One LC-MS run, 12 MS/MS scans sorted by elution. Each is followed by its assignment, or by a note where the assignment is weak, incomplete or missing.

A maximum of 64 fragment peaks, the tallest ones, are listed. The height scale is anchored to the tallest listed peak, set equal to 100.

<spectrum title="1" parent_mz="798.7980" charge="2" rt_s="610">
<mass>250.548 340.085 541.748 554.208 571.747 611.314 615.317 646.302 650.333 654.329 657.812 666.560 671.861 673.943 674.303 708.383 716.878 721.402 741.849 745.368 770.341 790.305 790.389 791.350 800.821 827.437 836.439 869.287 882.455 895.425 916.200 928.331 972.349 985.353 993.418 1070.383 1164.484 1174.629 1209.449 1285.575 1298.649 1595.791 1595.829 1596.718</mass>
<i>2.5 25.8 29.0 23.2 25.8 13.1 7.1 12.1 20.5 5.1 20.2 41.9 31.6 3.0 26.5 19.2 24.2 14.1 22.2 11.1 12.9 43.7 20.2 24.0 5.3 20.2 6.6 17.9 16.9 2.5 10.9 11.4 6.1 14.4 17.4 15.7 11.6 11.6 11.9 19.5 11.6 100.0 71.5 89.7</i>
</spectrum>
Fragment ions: 928.331 (y8), 985.353 (y9)
Potential peptides:
* GYGYGGGGGGC[Carbamidomethyl]TMDC[Carbamidomethyl]K [60%]

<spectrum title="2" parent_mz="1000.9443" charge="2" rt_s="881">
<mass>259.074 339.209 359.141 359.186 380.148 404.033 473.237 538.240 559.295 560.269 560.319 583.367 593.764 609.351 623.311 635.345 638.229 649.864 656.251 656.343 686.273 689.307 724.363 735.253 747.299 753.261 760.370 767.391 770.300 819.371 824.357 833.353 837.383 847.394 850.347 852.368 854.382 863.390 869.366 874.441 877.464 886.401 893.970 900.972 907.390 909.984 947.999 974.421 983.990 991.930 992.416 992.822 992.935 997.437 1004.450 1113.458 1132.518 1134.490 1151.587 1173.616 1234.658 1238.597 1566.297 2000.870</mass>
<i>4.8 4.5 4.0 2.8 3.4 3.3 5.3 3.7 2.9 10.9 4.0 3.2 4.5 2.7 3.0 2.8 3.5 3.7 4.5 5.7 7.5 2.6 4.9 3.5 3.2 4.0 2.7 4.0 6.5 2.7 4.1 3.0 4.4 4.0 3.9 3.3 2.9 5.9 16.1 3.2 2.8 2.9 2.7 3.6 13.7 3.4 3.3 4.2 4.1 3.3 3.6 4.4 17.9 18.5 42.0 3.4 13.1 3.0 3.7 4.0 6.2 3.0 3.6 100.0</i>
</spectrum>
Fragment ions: 380.148 (internal-YTD), 560.269 (y6), 656.251 (b5), 689.307 (y7-18), 753.261 (b6-17), 770.300 (b6), 854.382 (y16-17^2), 869.366 (b7), 907.390 (y9), 991.930 (parent-18^2), 992.416 (parent-17^2), 997.437 (b8), 1004.450 (y10), 1132.518 (y11), 2000.870 (parent)
Potential peptides:
* FEYTDNVQPAEM[Oxidation]SSGGPR [90%]
Elemental formula: C84H125N23O32S; Explained intensity: 55%; Bond coverage: 6 of 17

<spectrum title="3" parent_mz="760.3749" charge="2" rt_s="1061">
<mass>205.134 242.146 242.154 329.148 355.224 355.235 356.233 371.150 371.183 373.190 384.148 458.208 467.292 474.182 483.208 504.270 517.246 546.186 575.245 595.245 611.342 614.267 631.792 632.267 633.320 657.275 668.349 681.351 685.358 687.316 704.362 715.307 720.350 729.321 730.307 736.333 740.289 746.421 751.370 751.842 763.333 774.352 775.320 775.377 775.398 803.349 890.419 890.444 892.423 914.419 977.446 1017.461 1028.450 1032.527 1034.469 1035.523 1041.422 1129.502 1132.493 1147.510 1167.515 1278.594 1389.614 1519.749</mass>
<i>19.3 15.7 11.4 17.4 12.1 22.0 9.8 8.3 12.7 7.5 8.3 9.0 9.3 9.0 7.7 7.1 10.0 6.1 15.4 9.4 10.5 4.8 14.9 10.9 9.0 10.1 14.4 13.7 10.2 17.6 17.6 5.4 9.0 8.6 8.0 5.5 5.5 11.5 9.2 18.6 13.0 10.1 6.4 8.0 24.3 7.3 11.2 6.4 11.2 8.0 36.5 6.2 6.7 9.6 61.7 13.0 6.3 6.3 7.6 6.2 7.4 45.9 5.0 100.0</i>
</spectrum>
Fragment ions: 242.146 (b2), 355.235 (b3), 373.190 (internal-QLM), 504.270 (y5), 633.320 (y6), 704.362 (y7), 751.370 (parent-18^2), 775.398 (y8), 890.419 (y9), 977.446 (y10), 1017.461 (y11-17), 1034.469 (y11), 1147.510 (y12-18), 1278.594 (y13), 1389.614 (y14-17)
Potential peptides:
* LQLMGSDAAEAQASK [99%]
Elemental formula: C62H106N18O24S; Explained intensity: 33%; Bond coverage: 9 of 14

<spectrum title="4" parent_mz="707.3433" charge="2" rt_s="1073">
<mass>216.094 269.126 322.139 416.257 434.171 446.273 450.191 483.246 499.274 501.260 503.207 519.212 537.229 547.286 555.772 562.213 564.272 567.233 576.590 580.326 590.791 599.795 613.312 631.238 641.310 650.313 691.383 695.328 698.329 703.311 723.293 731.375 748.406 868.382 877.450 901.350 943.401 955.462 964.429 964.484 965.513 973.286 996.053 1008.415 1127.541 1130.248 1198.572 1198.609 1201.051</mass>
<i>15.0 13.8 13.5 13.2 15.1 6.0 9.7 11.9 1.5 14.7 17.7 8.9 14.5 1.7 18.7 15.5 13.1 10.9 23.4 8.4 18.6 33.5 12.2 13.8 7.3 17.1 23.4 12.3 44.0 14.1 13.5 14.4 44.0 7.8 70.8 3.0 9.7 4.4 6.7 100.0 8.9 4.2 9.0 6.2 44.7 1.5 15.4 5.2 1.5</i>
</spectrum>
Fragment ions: 216.094 (b2), 269.126 (b3-18), 322.139 (internal-AYS), 416.257 (y4), 450.191 (b4), 519.212 (b5-18), 537.229 (b5), 555.772 (y10-17^2), 564.272 (y10^2), 590.791 (y11-18^2), 599.795 (y11^2), 641.310 (y12-18^2), 650.313 (y12^2), 691.383 (y6), 698.329 (parent-18^2), 723.293 (b7), 731.375 (y7-17), 748.406 (y7), 877.450 (y8), 964.484 (y9), 1127.541 (y10), 1198.572 (y11)
Potential peptides:
* NTAYSEGFQAGIR [99%]
Elemental formula: C61H92N18O21; Explained intensity: 70%; Bond coverage: 8 of 12

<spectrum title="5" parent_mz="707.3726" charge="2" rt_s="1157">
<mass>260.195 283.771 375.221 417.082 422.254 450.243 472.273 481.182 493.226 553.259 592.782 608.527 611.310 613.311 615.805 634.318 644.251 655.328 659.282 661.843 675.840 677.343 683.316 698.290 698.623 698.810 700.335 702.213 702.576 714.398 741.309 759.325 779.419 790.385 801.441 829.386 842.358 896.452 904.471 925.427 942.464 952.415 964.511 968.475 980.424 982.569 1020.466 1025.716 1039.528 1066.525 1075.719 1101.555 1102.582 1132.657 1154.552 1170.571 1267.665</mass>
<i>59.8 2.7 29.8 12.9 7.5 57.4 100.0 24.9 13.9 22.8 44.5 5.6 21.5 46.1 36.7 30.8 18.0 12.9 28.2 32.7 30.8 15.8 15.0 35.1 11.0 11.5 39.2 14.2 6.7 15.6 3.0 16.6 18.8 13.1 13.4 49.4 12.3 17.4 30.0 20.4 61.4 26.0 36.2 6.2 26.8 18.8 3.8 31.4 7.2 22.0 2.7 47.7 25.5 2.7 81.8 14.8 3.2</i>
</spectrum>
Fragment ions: 260.195 (y2), 375.221 (y3), 450.243 (b4), 472.273 (y4), 493.226 (internal-YSEL), 613.311 (b5), 634.318 (b11^2), 683.316 (b6-17), 700.335 (b6), 714.398 (y6), 801.441 (y7), 829.386 (b7), 925.427 (b8-17), 942.464 (b8), 964.511 (y8), 1039.528 (b9), 1101.555 (y9), 1154.552 (b10)
Potential peptides:
* ALQHYSELPDIK [99%]
Elemental formula: C64H100N16O20; Explained intensity: 51%; Bond coverage: 9 of 11

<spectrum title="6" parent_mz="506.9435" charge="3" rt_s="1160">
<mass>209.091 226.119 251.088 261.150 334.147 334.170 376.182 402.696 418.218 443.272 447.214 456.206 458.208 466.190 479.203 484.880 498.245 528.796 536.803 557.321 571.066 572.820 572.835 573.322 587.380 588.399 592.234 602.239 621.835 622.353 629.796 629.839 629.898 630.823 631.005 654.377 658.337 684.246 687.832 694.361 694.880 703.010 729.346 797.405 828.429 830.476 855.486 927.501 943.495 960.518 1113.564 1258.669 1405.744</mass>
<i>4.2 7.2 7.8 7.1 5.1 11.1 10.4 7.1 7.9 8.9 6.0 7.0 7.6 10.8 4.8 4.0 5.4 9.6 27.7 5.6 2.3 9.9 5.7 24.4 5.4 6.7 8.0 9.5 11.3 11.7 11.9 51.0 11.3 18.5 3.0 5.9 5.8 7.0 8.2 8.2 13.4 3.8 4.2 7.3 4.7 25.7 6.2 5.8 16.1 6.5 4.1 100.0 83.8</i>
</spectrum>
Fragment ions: 376.182 (b3), 536.803 (y9^2), 587.380 (y5), 629.839 (b11^2), 694.361 (y12-18^2), 830.476 (y7), 1258.669 (b11), 1405.744 (y12)
Potential peptides:
* IFDAIENEKVVNK [99%]
Elemental formula: C68H111N17O22; Explained intensity: 46%; Bond coverage: 6 of 12

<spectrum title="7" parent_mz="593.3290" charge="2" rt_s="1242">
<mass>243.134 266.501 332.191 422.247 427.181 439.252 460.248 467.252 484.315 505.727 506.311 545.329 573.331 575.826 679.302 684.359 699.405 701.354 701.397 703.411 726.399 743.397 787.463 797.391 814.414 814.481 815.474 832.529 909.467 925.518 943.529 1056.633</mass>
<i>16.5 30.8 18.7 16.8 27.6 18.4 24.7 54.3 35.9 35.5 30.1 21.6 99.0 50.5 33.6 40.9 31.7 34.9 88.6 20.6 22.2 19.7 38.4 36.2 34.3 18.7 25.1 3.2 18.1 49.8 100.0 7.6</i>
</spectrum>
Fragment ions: 243.134 (b2), 332.191 (y3), 460.248 (y4), 467.252 (b4-18), 573.331 (y5), 684.359 (y6-17), 701.397 (y6), 726.399 (b6), 814.481 (y7), 925.518 (y8-18), 943.529 (y8)
Potential peptides:
* ELEIQLQNAK [99%]
Elemental formula: C51H88N14O18; Explained intensity: 48%; Bond coverage: 6 of 9

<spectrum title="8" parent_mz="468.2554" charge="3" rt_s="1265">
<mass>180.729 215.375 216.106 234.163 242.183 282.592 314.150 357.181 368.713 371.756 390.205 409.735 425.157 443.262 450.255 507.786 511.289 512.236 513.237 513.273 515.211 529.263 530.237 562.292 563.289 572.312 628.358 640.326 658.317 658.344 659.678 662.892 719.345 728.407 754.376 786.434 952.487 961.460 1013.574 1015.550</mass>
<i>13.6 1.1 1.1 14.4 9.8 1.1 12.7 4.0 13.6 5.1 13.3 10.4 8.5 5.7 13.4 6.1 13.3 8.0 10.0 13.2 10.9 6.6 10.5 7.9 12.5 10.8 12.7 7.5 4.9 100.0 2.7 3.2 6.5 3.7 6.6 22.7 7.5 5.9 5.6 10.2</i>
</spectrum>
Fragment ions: 357.181 (internal-IEN), 390.205 (b3), 450.255 (b8^2), 512.236 (internal-PGDLE), 563.289 (y10-17^2), 628.358 (y11^2), 640.326 (y6-18), 658.344 (y6), 728.407 (b6-17), 786.434 (y7), 1013.574 (y9)
Potential peptides:
* FIENLKPGDLEK [90%]
Elemental formula: C64H103N15O20; Explained intensity: 46%; Bond coverage: 5 of 11

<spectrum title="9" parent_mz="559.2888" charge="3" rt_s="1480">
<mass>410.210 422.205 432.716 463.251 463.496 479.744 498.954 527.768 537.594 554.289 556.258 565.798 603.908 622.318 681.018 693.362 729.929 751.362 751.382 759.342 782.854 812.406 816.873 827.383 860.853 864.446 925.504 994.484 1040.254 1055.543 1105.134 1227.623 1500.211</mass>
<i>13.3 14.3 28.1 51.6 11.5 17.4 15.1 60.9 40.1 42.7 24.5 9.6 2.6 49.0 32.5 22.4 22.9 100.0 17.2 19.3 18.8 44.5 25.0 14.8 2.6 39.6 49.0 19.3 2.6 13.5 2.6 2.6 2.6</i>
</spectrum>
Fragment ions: 422.205 (y4), 463.251 (b9^2), 527.768 (b10^2), 556.258 (internal-PSELE), 622.318 (y6), 693.362 (b13^2), 751.362 (y7), 812.406 (b8), 864.446 (y8), 925.504 (b9)
Potential peptides:
* VKPSSPSELESLMGSK [90%]
Elemental formula: C71H122N18O26S; Explained intensity: 55%; Bond coverage: 5 of 15

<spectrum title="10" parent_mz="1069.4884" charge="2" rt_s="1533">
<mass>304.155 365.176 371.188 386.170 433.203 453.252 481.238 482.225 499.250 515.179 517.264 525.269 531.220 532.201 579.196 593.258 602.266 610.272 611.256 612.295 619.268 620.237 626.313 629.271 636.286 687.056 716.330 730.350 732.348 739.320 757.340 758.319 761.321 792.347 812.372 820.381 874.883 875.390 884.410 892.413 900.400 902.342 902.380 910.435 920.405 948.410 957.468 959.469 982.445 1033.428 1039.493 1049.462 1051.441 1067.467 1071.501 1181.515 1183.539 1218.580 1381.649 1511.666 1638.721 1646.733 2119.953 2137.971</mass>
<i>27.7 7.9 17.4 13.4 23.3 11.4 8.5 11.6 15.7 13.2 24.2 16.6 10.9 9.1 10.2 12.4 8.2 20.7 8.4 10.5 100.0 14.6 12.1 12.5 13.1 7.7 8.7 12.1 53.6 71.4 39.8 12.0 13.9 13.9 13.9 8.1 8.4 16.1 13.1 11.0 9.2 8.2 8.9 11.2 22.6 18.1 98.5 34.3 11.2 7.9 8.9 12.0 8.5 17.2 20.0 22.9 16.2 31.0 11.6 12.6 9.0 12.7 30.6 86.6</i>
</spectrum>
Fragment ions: 386.170 (internal-EQQ), 433.203 (y3), 482.225 (b4-18), 499.250 (internal-LEQQ), 525.269 (internal-PQIAD), 610.272 (b5-18), 611.256 (b5-17), 619.268 (y5), 732.348 (y6), 739.320 (b6-18), 757.340 (b6), 874.883 (y14-18^2), 875.390 (y14-17^2), 902.380 (b7-18), 920.405 (b7), 948.410 (y15^2), 957.468 (y8), 1049.462 (b8-18), 1067.467 (b8), 1071.501 (y9), 1181.515 (b9), 1218.580 (y10), 1381.649 (y11), 1638.721 (y13), 2137.971 (parent)
Potential peptides:
* ELEQQEYFNPQIADEER [99%]
Elemental formula: C92H136N24O35; Explained intensity: 60%; Bond coverage: 9 of 16

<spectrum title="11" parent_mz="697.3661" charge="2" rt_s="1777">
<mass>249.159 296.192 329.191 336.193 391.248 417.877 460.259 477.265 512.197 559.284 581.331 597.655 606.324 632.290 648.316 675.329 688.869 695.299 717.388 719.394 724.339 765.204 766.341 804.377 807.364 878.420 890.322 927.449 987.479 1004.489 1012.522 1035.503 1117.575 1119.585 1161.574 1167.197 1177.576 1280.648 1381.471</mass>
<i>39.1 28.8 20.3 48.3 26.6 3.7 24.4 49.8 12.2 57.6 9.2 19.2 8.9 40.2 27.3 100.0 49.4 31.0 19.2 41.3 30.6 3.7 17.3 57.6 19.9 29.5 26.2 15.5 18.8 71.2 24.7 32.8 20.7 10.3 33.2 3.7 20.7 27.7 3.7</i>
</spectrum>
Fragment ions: 249.159 (a2), 477.265 (b4), 559.284 (y10^2), 675.329 (y6), 719.394 (b6), 804.377 (y7), 987.479 (y9-17), 1004.489 (y9), 1117.575 (y10), 1280.648 (y11)
Potential peptides:
* IYLSLEGVDQEK [99%]
Elemental formula: C62H100N14O22; Explained intensity: 43%; Bond coverage: 6 of 11

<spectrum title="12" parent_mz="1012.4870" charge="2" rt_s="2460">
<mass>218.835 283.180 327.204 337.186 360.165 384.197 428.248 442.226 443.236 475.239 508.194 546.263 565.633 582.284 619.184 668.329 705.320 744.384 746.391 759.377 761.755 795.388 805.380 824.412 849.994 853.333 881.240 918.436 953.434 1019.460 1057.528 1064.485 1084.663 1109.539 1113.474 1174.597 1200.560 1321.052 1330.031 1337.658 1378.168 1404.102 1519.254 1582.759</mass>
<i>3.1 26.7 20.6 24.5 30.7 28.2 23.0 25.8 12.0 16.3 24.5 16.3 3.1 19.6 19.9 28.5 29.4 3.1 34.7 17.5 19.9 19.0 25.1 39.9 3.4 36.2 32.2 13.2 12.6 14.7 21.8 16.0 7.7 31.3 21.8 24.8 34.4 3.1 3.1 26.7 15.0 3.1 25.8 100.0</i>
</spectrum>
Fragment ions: 327.204 (b3), 442.226 (b4), 546.263 (y6), 668.329 (b6), 805.380 (y9), 824.412 (b8), 1200.560 (y12), 1582.759 (y16)
Potential peptides:
* VNLDPEGVFTFSATAGAGDR [90%]
Elemental formula: C88H134N24O31; Explained intensity: 30%; Bond coverage: 6 of 19

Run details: The biological source of the sample is Nicotiana benthamiana. Sample conditions: material: leaf; treatment: TurboID-EYFP-p14 (bait); extract: streptavidin enrichment of biotinylated proteins; dose: 200 µM biotin; time: 40 h post-infiltration plus 6 h biotin; method: timsTOF Pro 2, DDA. Digest: trypsin.